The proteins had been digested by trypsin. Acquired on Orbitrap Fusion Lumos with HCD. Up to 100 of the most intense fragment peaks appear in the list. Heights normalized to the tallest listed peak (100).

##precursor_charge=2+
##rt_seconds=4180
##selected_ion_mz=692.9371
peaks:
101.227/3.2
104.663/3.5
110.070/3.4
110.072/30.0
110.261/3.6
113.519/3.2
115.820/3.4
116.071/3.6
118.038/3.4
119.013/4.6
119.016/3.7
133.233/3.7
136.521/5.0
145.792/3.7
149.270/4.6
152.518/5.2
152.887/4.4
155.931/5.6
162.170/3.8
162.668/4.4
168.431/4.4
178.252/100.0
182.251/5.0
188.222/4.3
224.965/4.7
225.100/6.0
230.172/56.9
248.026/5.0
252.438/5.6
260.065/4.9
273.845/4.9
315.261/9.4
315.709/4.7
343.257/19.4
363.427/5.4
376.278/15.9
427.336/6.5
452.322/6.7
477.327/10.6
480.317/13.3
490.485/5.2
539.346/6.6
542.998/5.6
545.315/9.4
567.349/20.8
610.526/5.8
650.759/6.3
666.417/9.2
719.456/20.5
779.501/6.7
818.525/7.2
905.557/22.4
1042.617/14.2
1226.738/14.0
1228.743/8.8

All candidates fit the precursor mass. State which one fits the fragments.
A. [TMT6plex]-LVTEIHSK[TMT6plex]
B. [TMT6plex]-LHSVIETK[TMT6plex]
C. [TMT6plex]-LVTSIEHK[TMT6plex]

Answer B: [TMT6plex]-LHSVIETK[TMT6plex].

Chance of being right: 99%
Peak identities:
y1 376.278
y2 477.327
y4 719.456
y5 818.525
y6 905.557
y7 1042.617
b1 343.257
b2 480.317
b3 567.349
b4 666.417
b5 779.501
a1 315.261
a2 452.322
Imm-H 110.072
tag ion 230.172